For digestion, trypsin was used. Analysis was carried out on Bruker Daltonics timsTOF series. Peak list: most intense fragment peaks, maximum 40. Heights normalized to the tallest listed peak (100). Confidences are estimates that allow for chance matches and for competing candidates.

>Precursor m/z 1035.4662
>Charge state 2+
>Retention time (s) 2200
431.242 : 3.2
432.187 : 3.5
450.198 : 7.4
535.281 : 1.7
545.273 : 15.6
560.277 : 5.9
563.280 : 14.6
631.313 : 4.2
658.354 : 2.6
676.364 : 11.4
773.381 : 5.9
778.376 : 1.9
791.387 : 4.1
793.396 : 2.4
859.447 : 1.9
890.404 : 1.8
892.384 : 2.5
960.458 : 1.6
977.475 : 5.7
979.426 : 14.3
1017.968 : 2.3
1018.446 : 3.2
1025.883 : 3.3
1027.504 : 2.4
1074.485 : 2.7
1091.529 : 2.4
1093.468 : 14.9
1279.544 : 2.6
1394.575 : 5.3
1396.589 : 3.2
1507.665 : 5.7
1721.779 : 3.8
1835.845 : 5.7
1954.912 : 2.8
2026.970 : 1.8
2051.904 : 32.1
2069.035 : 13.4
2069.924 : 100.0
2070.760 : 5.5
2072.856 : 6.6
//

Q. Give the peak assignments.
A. 431.242 y(3) +QQR, 560.277 y(4) +E, 631.313 y(5) +A, 892.384 y(7) +C[Carbamidomethyl]T, 979.426 y(8) +S, 1093.468 y(9) +N, 1279.544 y(10) +W, 1394.575 y(11) +D, 1507.665 y(12) +I, 1721.779 y(14) +TI, 1835.845 y(15) +N, 450.198 b(4), 563.280 b(5) +I, 676.364 b(6) +I, 791.387 b(7) +D, 977.475 b(8) +W, 1091.529 b(9) +N, 432.187 b(4)-18, 545.273 b(5)-18, 658.354 b(6)-18, 773.381 b(7)-18, 960.458 b(8)-17, 1074.485 b(9)-17, 2069.924 precursor

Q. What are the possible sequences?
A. {"SFNTIIDWNSC[Carbamidomethyl]TAEQQR": "99%"}

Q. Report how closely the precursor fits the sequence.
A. Error in ppm: -4.5 (calculated m/z 1035.4709).

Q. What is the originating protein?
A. Histidinol dehydrogenase (hisD, P06988, Escherichia coli), residues 2 to 18.